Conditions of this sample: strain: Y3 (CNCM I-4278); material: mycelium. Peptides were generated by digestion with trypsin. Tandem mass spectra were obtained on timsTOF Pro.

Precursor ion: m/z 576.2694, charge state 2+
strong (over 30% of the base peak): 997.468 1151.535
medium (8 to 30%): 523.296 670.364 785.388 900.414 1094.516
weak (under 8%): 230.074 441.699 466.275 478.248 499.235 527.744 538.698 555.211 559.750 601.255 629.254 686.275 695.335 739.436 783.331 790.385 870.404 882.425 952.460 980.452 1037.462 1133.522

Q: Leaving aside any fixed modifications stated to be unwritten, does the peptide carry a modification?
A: No reportable modification.

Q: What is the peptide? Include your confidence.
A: GPPDDFGPPRP
Est. probability: 99%
Also possible: none close

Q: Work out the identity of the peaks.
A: 466.275 -> y4, 499.235 -> y9++, 523.296 -> y5, 601.255 -> a6, 629.254 -> b6, 670.364 -> y6, 686.275 -> b7, 783.331 -> b8, 785.388 -> y7, 900.414 -> y8, 997.468 -> y9, 1094.516 -> y10, 1151.535 -> parent

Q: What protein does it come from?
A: RRM domain-containing protein (PDIGIT_LOCUS13153, A0A9W4URW9), residues 296 to 306.